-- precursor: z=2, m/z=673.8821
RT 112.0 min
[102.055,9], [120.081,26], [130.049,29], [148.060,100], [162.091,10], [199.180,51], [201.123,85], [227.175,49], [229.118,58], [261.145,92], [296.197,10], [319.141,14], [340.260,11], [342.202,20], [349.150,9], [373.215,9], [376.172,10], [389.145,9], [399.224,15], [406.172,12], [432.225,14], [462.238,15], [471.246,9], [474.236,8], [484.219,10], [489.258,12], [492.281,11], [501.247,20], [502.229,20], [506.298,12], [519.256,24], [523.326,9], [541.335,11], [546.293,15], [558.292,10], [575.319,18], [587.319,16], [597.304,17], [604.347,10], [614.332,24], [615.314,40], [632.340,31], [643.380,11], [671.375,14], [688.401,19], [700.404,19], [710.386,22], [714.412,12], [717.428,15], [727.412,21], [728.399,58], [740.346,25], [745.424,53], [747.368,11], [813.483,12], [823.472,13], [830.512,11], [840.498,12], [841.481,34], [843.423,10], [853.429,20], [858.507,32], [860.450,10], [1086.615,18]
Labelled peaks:
148.060 y1 +E
261.145 y2 +L
376.172 y3 +D
489.258 y4 +L
227.175 b2 +IL
340.260 b3 +L
541.335 b5 +SN
688.401 b6 +F
745.424 b7 +G
858.507 b8 +I
1086.615 b10 +LD
130.049 y1-H2O
471.246 y4-H2O
523.326 b5-H2O
671.375 b6-NH3
727.412 b7-H2O
728.399 b7-NH3
840.498 b8-H2O
841.481 b8-NH3
199.180 a2
717.428 a7
830.512 a8
201.123 LS internal
229.118 LD internal
319.141 NFG internal
342.202 ILD internal
349.150 SNF internal
399.224 GILD internal
406.172 SNFG internal
432.225 NFGI internal
102.055 imm(E)
120.081 imm(F)
Match: ILLSNFGILDLE, very high
PTMs: none
Molecular formula: C63H103N13O19
Precursor error: +0.2 ppm
Backbone bonds with an ion: 9 of 11
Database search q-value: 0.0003
Species: Pisum sativum
Measured neutral mass: 1345.750 Da
Residues whose order the peaks leave open: S4-N5

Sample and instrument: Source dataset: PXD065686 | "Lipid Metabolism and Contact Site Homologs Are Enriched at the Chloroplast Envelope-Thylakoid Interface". Species of origin: Lathyrus oleraceus. Sample details: material: chloroplast membrane fraction; extract: sucrose gradient membrane fraction, in-gel tryptic digest. Enzyme: trypsin. Which instrument? Orbitrap Eclipse.